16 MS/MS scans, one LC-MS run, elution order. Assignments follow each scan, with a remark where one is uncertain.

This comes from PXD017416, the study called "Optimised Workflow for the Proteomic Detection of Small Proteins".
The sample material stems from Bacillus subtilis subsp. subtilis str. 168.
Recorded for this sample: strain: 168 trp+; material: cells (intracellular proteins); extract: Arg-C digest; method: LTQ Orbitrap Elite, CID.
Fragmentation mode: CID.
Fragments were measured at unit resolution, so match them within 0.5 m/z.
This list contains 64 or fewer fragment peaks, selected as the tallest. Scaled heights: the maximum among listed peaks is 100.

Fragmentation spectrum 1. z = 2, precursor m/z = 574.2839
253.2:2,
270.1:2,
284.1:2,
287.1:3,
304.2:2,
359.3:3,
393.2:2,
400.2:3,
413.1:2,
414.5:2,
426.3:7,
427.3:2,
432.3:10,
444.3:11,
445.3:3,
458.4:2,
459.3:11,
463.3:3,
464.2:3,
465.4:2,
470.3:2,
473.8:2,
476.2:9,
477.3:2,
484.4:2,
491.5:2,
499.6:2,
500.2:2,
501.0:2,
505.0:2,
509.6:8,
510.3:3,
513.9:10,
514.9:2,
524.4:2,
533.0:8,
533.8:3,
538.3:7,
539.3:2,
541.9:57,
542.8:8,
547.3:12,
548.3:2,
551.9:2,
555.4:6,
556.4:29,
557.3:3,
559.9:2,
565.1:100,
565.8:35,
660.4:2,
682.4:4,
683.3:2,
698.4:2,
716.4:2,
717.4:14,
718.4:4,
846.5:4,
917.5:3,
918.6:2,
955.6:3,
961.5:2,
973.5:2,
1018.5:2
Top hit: ETAEGIDKER - 99%
Cleavages seen: 7 of 9 | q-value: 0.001 | From protein: ATP synthase epsilon chain (atpC, P37812)
Fragment matches: 287.1: y(2)-NH3; 304.2: y(2); 359.3: y(6)++; 432.3: y(3); 459.3: y(8)++; 547.3: y(4); 548.3: y(4) isotope; 565.1: prec-H2O++; 660.4: y(5); 716.4: b(7); 717.4: y(6); 718.4: y(6) isotope; 846.5: y(7); 917.5: y(8); 918.6: y(8) isotope; 955.6: b(9)-H2O

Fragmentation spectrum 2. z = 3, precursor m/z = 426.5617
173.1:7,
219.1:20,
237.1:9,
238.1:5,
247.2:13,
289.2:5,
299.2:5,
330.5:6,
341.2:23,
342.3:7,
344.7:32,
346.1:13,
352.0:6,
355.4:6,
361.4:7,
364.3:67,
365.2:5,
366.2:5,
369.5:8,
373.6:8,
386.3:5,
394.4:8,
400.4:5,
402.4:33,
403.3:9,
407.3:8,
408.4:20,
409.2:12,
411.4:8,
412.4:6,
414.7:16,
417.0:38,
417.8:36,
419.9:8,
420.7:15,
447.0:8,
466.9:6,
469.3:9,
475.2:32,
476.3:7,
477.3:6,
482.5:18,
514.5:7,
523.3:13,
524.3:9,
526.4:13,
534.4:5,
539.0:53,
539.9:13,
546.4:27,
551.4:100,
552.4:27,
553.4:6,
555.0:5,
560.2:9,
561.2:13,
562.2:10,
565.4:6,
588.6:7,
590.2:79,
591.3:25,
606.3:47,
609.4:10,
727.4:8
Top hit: RAIPLHDENGR - 99%
Cleavages seen: 6 of 10 | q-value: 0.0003 | From protein: Putative sensory transducer protein YfmS (yfmS, O06477)
Fragment matches: 341.2: b(3); 344.7: b(6)++; 346.1: y(3); 364.3: y(6)++; 402.4: b(7)++; 466.9: b(8)++; 469.3: y(8)++; 475.2: y(4); 476.3: y(4) isotope; 551.4: b(5); 561.2: y(10)++; 590.2: y(5); 591.3: y(5) isotope; 727.4: y(6)

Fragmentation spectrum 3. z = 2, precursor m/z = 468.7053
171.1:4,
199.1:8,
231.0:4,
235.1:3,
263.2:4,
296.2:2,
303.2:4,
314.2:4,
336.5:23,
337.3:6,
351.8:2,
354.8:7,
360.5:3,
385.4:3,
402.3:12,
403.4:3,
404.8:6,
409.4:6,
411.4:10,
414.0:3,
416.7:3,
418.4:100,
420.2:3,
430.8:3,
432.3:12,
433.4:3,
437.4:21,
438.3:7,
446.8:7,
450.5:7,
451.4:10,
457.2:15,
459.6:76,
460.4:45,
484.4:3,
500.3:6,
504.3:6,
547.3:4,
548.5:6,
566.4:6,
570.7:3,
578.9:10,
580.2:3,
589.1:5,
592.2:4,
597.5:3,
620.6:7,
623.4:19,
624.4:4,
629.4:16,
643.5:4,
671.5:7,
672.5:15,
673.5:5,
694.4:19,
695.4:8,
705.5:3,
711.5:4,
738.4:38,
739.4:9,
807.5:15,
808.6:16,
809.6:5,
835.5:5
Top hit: TPDGEFRD - 99%
Cleavages seen: 6 of 7 | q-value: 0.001 | From protein: Putative septation protein SpoVG (spoVG, P28015)
Fragment matches: 171.1: a(2); 199.1: b(2); 296.2: b(3)-H2O; 314.2: b(3); 402.3: b(7)++; 418.4: y(7)++; 420.2: y(3)-NH3; 437.4: y(3); 438.3: y(3) isotope; 459.6: prec-H2O++; 500.3: b(5); 566.4: y(4); 623.4: y(5); 624.4: y(5) isotope; 629.4: b(6)-H2O; 738.4: y(6); 739.4: y(6) isotope; 835.5: y(7)

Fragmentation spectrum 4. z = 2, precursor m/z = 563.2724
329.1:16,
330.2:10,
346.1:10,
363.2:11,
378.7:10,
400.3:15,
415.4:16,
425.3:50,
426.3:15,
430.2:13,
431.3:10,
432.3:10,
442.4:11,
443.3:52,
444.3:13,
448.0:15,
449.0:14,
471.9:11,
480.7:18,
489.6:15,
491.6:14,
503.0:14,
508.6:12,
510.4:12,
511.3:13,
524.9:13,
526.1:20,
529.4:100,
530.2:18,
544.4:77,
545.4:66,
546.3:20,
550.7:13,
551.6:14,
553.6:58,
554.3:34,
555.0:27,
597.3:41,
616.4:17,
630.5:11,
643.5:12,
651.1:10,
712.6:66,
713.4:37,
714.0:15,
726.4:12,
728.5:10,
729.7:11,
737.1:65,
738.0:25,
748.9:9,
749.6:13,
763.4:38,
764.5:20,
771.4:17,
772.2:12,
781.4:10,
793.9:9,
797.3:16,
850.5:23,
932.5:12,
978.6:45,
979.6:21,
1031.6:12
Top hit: KTVAESFSQE - 99%
Cleavages seen: 7 of 9 | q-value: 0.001 | From protein: Triosephosphate isomerase (tpiA, P27876)
Fragment matches: 329.1: b(3); 346.1: y(3)-NH3; 363.2: y(3); 400.3: b(4); 510.4: y(4); 511.3: b(5)-H2O; 529.4: b(5); 530.2: b(5) isotope; 554.3: prec-H2O++; 597.3: y(5); 616.4: b(6); 726.4: y(6); 763.4: b(7); 764.5: b(7) isotope; 797.3: y(7); 850.5: b(8); 978.6: b(9); 979.6: b(9) isotope

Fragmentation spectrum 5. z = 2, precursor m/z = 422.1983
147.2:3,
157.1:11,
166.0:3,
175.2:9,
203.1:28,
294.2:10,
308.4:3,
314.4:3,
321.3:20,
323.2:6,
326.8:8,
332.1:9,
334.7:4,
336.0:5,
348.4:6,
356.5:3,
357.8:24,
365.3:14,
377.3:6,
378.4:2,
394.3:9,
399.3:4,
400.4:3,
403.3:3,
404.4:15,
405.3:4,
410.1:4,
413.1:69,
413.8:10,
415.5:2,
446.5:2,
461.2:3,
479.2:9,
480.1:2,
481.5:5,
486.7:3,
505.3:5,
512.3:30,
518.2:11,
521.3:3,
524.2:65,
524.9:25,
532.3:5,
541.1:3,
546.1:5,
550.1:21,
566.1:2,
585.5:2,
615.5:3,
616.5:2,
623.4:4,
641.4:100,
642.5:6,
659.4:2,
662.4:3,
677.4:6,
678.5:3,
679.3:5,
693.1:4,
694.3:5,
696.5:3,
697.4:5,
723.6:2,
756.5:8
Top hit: SDEFAFK - 99%
Cleavages seen: 6 of 6 | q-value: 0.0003 | From protein: Uncharacterized ABC transporter extracellular-binding protein YurO (yurO, O32156)
Fragment matches: 147.2: y(1); 175.2: a(2); 203.1: b(2); 294.2: y(2); 321.3: y(5)++; 332.1: b(3); 365.3: y(3); 413.1: prec-H2O++; 461.2: b(4)-H2O; 479.2: b(4); 480.1: b(4) isotope; 512.3: y(4); 623.4: y(5)-H2O; 641.4: y(5); 642.5: y(5) isotope; 679.3: b(6)-H2O; 697.4: b(6); 756.5: y(6)

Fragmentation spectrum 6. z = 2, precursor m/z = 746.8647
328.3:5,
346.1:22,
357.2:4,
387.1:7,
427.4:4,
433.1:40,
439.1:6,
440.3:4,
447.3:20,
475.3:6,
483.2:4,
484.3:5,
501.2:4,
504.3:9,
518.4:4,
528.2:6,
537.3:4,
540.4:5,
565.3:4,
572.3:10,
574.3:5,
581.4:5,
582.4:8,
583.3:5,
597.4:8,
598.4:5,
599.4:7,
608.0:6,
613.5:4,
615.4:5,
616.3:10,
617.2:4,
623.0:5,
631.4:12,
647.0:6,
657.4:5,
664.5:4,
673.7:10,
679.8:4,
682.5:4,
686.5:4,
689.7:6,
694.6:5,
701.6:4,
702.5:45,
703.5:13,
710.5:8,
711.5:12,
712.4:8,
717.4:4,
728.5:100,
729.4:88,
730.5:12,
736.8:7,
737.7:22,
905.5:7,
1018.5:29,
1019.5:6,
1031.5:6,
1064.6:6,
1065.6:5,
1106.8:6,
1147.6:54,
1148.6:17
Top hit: RN(deam)DGKYGLIEPTE - 95%
Cleavages seen: 5 of 12 | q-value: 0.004 | From protein: Ribosome hibernation promotion factor (yvyD, P28368)
Fragment matches: 346.1: y(3); 387.1: b(3); 475.3: y(4); 572.3: b(5); 737.7: prec-H2O++; 905.5: b(8); 1018.5: b(9); 1019.5: b(9) isotope; 1031.5: y(9)-H2O; 1147.6: b(10); 1148.6: b(10) isotope

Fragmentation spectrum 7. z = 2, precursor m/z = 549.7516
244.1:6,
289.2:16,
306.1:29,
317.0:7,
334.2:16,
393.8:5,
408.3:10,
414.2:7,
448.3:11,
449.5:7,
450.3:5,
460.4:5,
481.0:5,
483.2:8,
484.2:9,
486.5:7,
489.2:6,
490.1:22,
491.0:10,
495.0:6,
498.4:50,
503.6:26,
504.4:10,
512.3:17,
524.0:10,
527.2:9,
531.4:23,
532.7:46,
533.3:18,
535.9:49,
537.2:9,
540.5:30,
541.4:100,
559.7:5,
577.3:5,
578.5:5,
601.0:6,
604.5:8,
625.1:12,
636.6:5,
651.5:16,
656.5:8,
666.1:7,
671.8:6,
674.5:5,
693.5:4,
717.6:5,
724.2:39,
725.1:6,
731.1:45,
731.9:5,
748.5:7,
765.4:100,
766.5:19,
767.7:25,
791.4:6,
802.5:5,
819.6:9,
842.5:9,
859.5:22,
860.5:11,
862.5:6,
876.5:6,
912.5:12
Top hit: WFNNEKGFG - 99%
Cleavages seen: 8 of 8 | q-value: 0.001 | From protein: Cold shock protein CspD (cspD, P51777)
Fragment matches: 306.1: a(2); 334.2: b(2); 408.3: y(4); 448.3: b(3); 512.3: b(8)++; 537.2: y(5); 651.5: y(6); 748.5: y(7)-NH3; 765.4: y(7); 766.5: y(7) isotope; 791.4: a(6); 819.6: b(6); 859.5: b(7)-NH3; 860.5: b(7)-NH3 isotope; 876.5: b(7); 912.5: y(8)

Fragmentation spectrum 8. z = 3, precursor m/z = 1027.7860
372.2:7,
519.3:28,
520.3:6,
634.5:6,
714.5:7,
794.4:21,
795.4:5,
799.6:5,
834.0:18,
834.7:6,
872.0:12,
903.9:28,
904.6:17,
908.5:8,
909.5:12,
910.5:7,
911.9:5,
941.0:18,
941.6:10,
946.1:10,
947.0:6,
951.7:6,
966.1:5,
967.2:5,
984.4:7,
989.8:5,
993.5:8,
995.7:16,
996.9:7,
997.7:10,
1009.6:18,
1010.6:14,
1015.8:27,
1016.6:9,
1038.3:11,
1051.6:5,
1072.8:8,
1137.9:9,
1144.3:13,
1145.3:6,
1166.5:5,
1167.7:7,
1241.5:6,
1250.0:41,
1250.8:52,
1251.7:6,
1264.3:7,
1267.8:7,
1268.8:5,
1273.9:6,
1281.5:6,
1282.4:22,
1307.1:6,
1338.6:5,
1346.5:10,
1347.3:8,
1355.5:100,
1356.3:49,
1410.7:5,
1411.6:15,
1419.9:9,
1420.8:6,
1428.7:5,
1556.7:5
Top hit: NQEPLPKEDVSTWEC(cam)TKEDC(cam)N(deam)GWTR isolated at M+1 - 90%
Cleavages seen: 16 of 24 | From protein: Uncharacterized protein YdjO (ydjO, O34759)
Fragment matches: 372.2: b(3); 519.3: y(4); 520.3: y(4) isotope; 714.5: y(11)++; 794.4: y(6); 795.4: y(6) isotope; 834.0: y(20)+++; 872.0: y(13)++; 903.9: y(22)+++; 908.5: a(8); 909.5: y(7); 910.5: y(7) isotope; 966.1: y(15)++; 1015.8: y(16)++; 1038.3: y(8); 1051.6: b(9); 1072.8: y(17)++; 1137.9: y(18)++; 1144.3: b(19)++; 1166.5: y(9); 1250.0: y(20)++; 1267.8: y(10); 1268.8: y(10) isotope; 1281.5: b(21)++; 1338.6: b(12); 1355.5: y(22)++; 1419.9: y(23)++; 1556.7: y(12)

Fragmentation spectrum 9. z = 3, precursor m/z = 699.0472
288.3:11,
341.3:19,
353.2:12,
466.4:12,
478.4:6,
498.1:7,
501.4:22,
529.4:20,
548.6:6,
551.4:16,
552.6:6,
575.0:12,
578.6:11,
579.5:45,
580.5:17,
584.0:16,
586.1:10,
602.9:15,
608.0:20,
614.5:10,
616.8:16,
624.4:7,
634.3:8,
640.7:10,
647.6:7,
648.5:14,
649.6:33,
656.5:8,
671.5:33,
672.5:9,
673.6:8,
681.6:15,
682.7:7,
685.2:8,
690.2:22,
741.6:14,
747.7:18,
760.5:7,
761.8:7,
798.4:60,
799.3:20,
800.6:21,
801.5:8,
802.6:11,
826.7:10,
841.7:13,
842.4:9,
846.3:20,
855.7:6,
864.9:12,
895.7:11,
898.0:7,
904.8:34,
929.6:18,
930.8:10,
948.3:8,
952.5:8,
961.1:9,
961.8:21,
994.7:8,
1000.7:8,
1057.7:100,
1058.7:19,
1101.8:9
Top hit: SIREGAALPVTAEEGINVIR - 90%
Cleavages seen: 11 of 19 | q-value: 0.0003 | From protein: scyllo-inositol 2-dehydrogenase (NADP(+)) IolW (iolW, O32223)
Fragment matches: 288.3: y(2); 498.1: b(10)++; 501.4: y(4); 548.6: b(11)++; 551.4: y(10)++; 575.0: b(12)-H2O++; 584.0: b(12)++; 614.5: y(5); 648.5: b(13)++; 649.6: y(12)++; 671.5: y(6); 672.5: y(6) isotope; 741.6: y(14)++ or b(15)++; 798.4: b(16)++ or b(8); 800.6: y(7); 801.5: y(7) isotope; 895.7: b(18)-H2O++ or b(9); 904.8: b(18)++; 929.6: y(8); 930.8: y(8) isotope; 948.3: y(18)++; 961.1: b(19)++; 994.7: b(10); 1000.7: y(9); 1101.8: y(10)

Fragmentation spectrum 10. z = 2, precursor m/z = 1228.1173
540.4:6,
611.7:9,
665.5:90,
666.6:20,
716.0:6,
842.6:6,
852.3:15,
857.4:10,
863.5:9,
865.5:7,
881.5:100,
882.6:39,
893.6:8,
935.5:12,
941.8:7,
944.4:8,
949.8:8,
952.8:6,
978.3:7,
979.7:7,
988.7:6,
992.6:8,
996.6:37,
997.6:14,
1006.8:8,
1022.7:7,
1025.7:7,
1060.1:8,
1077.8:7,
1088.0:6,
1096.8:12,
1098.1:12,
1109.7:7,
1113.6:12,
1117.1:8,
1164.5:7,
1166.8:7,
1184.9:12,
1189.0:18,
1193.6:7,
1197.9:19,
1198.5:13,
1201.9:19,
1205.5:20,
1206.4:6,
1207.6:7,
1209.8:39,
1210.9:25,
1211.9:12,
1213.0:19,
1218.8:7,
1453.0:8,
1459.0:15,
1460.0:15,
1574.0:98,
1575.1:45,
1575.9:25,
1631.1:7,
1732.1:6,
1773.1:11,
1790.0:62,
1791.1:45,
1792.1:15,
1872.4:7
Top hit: unassigned

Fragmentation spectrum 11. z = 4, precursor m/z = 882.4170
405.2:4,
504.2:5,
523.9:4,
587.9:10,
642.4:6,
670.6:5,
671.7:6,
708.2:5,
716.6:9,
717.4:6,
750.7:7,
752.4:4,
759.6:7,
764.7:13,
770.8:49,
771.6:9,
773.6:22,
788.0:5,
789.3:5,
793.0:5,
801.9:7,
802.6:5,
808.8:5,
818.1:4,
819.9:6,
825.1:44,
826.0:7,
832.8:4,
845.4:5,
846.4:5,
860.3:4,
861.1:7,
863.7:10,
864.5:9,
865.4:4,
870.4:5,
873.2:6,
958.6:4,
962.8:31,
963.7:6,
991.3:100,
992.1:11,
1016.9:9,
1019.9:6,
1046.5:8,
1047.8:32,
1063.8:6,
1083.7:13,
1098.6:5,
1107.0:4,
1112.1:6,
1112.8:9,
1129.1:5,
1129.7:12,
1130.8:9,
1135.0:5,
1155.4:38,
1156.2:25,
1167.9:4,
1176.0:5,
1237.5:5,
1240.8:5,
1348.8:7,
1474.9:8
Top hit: SPKESC(cam)EQ(deam)VEQELGYPC(cam)FVKPANLGSSVGISK isolated at M+1 - 70% / SPKESC(cam)EQ(deam)VEQ(deam)ELGYPC(cam)FVKPANLGSSVGISK - 10% / SPKESC(cam)EQ(deam)VEQELGYPC(cam)FVKPAN(deam)LGSSVGISK - 5%
Fragment matches for the leading candidate: 587.9: y(17)+++; 716.6: b(12)++ or y(8)-H2O; 773.6: b(13)++; 801.9: b(14)++; 962.8: y(18)++; 991.3: y(19)++; 1046.5: b(9); 1047.8: y(20)++; 1112.1: y(21)++; 1129.7: y(12); 1130.8: y(12) isotope; 1135.0: b(19)++

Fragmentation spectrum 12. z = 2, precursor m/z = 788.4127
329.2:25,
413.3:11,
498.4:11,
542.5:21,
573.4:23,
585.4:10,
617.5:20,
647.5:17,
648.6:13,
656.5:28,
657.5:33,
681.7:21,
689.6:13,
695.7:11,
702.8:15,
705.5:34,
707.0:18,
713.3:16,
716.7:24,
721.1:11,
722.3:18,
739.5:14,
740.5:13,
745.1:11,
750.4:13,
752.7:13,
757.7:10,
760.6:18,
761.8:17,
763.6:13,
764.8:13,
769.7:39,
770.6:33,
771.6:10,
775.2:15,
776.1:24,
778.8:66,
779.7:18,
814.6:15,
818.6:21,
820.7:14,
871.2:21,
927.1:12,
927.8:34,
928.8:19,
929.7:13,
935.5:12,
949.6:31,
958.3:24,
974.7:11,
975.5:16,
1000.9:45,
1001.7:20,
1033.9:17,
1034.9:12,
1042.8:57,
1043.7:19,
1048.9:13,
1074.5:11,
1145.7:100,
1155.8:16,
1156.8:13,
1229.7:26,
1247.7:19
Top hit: ETSLPVMLYNVPGR - 99%
Cleavages seen: 6 of 13 | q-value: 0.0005 | From protein: 4-hydroxy-tetrahydrodipicolinate synthase (dapA, Q04796)
Fragment matches: 329.2: y(3); 413.3: b(4)-H2O; 542.5: y(5); 573.4: y(10)++; 705.5: y(6); 818.6: y(7); 949.6: y(8); 1145.7: y(10); 1229.7: b(11)-H2O; 1247.7: b(11)

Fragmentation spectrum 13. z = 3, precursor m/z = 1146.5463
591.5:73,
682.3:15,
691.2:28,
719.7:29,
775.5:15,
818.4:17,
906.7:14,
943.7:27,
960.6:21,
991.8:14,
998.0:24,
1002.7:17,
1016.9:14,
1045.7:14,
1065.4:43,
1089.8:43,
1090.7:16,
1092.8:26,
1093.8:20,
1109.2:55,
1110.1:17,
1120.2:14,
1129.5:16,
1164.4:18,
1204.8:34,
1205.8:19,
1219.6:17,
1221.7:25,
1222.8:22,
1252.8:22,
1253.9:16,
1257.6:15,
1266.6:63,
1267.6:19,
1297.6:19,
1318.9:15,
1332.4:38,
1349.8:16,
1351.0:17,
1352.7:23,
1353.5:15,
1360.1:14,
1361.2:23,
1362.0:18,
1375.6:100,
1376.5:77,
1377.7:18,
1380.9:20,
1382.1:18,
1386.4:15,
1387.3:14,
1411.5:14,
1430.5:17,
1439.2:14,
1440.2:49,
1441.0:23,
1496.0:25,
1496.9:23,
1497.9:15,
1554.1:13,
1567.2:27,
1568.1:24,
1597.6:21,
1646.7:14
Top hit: MISDLKSMWEGASSEAFADQ(deam)YEQLKPSFIK - 75% / MISDLKSMWEGASSEAFADQYEQ(deam)LKPSFIK - 10%
The peaks do not settle the modification site.
From protein: Protein YukE (yukE, C0SP85)
Fragment matches for the leading candidate: 591.5: y(5); 719.7: y(6); 775.5: b(7); 906.7: b(8); 943.7: y(8)-NH3; 960.6: y(8); 1065.4: y(28)+++; 1089.8: y(9); 1090.7: y(9) isotope; 1092.8: b(9); 1109.2: y(20)++; 1204.8: b(10)-NH3; 1205.8: b(10)-NH3 isotope; 1221.7: b(10); 1222.8: b(10) isotope; 1252.8: y(10); 1253.9: y(10) isotope; 1266.6: y(22)++; 1332.4: y(23)++; 1349.8: b(12); 1360.1: b(24)++; 1375.6: y(24)++; 1440.2: y(25)++; 1496.9: y(12); 1497.9: y(12) isotope; 1554.1: y(27)++; 1597.6: y(28)++; 1646.7: b(29)++

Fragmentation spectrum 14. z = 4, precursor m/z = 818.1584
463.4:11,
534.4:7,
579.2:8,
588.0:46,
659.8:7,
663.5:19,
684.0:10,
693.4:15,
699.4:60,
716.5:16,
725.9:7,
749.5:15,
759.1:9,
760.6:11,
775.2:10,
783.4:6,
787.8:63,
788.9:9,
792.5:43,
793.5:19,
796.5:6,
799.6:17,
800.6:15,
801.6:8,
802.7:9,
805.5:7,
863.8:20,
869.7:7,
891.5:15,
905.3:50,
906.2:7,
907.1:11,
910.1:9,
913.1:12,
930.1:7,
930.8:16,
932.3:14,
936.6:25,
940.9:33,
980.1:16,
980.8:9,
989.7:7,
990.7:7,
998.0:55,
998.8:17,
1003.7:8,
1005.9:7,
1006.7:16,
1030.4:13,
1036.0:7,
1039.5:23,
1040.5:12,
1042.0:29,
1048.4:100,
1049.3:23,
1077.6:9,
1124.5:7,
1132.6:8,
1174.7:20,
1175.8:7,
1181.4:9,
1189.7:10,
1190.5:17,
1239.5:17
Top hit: N(deam)EGFKELLNTLADHLLANTPADVEEAMGQK - 50% / NEGFKELLN(deam)TLADHLLANTPADVEEAMGQK - 15% / NEGFKELLNTLADHLLAN(deam)TPADVEEAMGQK - 15%
The peaks do not settle the modification site.
From protein: Elongation factor Ts (tsf, P80700)
Fragment matches for the leading candidate: 463.4: y(4); 534.4: y(5); 588.0: y(11)++; 663.5: y(6); 787.8: y(15)++; 792.5: y(7); 793.5: y(7) isotope; 891.5: y(8); 905.3: b(16)++; 940.9: b(17)++; 998.0: b(18)++; 1005.9: y(19)++; 1006.7: y(9); 1048.4: b(19)++; 1077.6: y(10); 1132.6: b(21)++; 1174.7: y(11); 1175.8: y(11) isotope; 1181.4: b(22)-H2O++; 1190.5: b(22)++

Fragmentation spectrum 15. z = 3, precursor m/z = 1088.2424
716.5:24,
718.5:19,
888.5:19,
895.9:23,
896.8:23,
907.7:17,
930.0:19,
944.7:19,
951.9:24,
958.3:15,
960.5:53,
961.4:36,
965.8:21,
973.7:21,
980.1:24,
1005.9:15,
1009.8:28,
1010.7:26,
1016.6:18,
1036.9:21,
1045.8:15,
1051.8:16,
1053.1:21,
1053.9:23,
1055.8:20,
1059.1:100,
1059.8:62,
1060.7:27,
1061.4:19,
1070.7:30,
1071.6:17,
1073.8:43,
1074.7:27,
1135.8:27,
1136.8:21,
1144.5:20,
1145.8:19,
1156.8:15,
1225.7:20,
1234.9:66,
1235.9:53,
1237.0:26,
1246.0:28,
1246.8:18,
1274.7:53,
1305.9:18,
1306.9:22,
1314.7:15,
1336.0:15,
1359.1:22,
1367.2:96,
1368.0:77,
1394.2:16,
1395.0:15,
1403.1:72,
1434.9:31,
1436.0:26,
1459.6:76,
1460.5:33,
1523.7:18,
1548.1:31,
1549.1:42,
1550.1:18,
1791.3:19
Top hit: VPTPNVSLVDLVAELNQEVTAEEVNAALKEA - 90%
Cleavages seen: 11 of 30 | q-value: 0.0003 | From protein: Glyceraldehyde-3-phosphate dehydrogenase 1 (gapA, P09124)
Fragment matches: 716.5: y(7); 895.9: b(17)++; 907.7: b(9); 944.7: y(9); 960.5: b(18)++; 1009.8: b(19)++; 1055.8: y(20)-H2O++ or y(10)-H2O; 1073.8: y(10); 1074.7: y(10) isotope; 1135.8: b(11); 1136.8: b(11) isotope; 1234.9: b(12); 1235.9: b(12) isotope; 1305.9: b(13); 1434.9: b(14) or y(27)++; 1548.1: b(15)

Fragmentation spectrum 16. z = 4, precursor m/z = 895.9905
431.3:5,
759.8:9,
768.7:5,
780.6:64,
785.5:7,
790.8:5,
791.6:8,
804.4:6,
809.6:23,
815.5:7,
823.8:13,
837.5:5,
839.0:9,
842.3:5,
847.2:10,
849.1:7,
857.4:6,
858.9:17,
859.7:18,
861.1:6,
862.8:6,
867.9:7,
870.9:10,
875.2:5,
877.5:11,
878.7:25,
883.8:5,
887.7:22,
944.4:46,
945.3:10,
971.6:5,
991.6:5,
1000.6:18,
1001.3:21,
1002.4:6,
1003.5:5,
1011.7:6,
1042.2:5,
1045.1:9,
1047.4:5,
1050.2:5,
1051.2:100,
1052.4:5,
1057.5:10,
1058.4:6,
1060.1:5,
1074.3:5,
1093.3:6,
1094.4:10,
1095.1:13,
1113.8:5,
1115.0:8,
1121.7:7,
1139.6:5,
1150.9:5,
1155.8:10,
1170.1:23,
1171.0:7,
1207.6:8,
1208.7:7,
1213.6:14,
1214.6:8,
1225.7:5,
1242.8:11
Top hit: GNQMPDDVNALSPQIIIGAQYIQ(deam)TAGVALGLKKR - 25% / GNQMPDDVNALSPQIIIGAQYIQ(deam)TAGVALGIKKR - 25% / GNQMPDDVNALSPQIIIGAQYIQTAGVALGLKKR isolated at M+1 - 25% / GNQMPDDVNALSPQIIIGAQ(deam)YIQTAGVALGLKKR - 15%
Fragment matches for the leading candidate: 768.7: y(7)-NH3; 780.6: y(22)+++; 857.4: b(8); 859.7: y(16)++; 944.4: y(18)++; 971.6: b(9); 1001.3: y(19)++; 1051.2: y(30)+++; 1155.8: b(11); 1242.8: b(12) or y(12)